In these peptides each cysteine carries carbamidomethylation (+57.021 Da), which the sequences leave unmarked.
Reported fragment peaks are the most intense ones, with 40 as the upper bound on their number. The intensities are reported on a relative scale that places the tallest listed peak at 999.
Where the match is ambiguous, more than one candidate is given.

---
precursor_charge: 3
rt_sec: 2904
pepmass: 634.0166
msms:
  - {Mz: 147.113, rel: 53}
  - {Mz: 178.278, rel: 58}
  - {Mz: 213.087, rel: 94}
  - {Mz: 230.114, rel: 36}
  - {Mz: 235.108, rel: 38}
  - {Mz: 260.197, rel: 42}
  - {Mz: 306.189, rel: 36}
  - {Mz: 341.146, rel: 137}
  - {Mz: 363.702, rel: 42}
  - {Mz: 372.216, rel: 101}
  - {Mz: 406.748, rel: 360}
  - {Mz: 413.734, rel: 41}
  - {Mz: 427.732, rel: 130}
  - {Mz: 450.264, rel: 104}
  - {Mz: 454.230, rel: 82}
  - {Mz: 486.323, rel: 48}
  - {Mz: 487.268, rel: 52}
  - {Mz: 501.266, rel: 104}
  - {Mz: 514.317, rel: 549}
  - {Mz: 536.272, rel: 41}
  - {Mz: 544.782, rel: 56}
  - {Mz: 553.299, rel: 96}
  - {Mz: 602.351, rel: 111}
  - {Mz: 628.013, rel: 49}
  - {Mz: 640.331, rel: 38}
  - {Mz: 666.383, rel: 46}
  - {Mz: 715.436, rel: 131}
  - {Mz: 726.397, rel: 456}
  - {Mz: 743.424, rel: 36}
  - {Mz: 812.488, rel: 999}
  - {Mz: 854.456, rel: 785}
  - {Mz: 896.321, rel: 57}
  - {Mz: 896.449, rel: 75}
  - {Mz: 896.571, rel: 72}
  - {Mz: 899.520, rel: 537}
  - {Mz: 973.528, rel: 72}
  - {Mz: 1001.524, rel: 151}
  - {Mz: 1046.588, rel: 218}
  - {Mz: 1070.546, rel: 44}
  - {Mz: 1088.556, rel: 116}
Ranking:
#1 MRILPDQFSPLNEVLK (99%)
Modified residues: none; Share of listed intensity explained: 91%; Backbone bonds with an ion: 10 of 15; Observed mass: 1899.028 Da; Order taken from the database: M1-L4, N12-V14
Fragment assignments:
- y1, 147.113
- int(PD), 213.087
- int(FS), 235.108
- y2, 260.197
- b5++, 306.189
- int(PDQ), 341.146
- b6++, 363.702
- y7++, 406.748
- b7++, 427.732
- y8++, 450.264
- int(LPDQ), 454.230
- a4, 486.323
- b8++, 501.266
- b4, 514.317
- b9-NH3++, 536.272
- b9++, 544.782
- int(PLNEV), 553.299
- y5, 602.351
- parent-H2O+++, 628.013
- int(PLNEVL), 666.383
- y6, 715.436
- b6, 726.397
- y7, 812.488
- b7, 854.456
- y8, 899.520
- a8, 973.528
- b8, 1001.524
- y9, 1046.588
- b9-H2O, 1070.546
- b9, 1088.556

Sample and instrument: The study covers Homo sapiens and Mus musculus. Conditions of this sample: genotype: JMJD5 wild type. Enzymatic digestion was performed using trypsin. MS2 spectra: HCD, acquired on Orbitrap Fusion Lumos.